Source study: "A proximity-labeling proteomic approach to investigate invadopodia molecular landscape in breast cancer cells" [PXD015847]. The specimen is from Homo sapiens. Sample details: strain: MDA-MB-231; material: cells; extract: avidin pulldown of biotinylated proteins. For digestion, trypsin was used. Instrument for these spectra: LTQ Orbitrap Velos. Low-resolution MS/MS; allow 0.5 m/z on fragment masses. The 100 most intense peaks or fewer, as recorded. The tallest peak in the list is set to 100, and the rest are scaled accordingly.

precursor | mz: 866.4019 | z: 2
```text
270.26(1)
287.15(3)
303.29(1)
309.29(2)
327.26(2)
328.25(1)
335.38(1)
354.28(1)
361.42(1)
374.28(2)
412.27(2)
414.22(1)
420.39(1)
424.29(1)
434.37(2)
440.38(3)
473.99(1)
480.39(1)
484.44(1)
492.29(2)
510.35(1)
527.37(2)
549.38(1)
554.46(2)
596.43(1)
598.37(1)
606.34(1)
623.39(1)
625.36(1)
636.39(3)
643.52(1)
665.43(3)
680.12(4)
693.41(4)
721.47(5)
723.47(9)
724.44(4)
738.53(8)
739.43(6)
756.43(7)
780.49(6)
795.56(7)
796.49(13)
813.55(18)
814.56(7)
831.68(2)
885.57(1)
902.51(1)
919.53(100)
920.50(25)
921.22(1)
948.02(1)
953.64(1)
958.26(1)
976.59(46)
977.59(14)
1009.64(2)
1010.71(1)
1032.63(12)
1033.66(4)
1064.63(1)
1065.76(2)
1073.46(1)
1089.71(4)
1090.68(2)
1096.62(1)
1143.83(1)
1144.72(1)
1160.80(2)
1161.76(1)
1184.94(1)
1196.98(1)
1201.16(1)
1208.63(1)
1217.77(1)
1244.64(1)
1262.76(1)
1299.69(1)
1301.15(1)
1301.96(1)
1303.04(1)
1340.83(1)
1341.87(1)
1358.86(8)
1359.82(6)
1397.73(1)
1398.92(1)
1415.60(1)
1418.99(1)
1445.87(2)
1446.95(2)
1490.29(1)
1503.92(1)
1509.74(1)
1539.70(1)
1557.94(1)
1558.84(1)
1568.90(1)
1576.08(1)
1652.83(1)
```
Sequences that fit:
#1 [Carbamidomethyl]-NDSPTQIPVSSDVC[Carbamidomethyl]R (prob. 55%)
#2 ND[Carbamidomethyl]SPTQIPVSSDVC[Carbamidomethyl]R (prob. 20%)
The site of the modification is ambiguous.
Neutral mass: 1730.789 Da
Peak annotations, assuming the first:
mz,ion
434.37,y3+
636.39,y5+
723.47,y6+
919.53,y8+
1032.63,y9+
1160.80,y10+
1358.86,y12+
680.12,y12++
1445.87,y13+
287.15,b2+
813.55,b7+
1009.64,b9+
795.56,b7-H2O+
796.49,b7-NH3+
724.44,y6+ iso1
814.56,b7+ iso1
920.50,y8+ iso1
1010.71,b9+ iso1
1033.66,y9+ iso1
1161.76,y10+ iso1
1359.82,y12+ iso1
1446.95,y13+ iso1